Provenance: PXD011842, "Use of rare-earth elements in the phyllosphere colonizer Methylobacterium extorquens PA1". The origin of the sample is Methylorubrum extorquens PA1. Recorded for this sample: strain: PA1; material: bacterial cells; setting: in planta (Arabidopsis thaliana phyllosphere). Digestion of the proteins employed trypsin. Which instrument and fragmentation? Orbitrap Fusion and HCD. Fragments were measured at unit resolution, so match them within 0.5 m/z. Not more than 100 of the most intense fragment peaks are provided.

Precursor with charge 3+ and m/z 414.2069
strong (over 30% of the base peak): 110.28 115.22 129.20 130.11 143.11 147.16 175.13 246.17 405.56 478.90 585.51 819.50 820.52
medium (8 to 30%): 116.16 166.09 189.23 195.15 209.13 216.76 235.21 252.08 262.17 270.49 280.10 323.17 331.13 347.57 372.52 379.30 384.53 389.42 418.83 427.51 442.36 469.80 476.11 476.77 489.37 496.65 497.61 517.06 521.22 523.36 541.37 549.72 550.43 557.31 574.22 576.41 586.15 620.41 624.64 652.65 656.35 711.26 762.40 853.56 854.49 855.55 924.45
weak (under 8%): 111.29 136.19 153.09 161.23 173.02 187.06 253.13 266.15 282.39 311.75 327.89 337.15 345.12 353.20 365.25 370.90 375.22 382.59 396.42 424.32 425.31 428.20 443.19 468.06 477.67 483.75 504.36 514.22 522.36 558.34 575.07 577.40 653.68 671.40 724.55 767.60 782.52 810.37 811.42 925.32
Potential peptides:
  AAAAHGWSNEVK (99%)
Modifications: none
Calculated monoisotopic mass: 1239.5996 Da
Precursor error: -0.6 ppm
Share of listed intensity explained: 40%
Bond coverage: 10 of 11
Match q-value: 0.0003
Residues whose order the peaks leave open: S8-N9
Matched peaks: a2 = 115.22; y8++ = 478.90; y7 = 819.50; y2 = 246.17; y1 = 147.16; H immonium = 110.28; b2 = 143.11; y7 isotope = 820.52; y1-H2O = 129.20; y11++ = 585.51; y5 = 576.41; y6 = 762.40; y10++ = 549.72; y4 or b10-H2O++ = 489.37; y9++ = 514.22; y3 = 375.22; y5 isotope = 577.40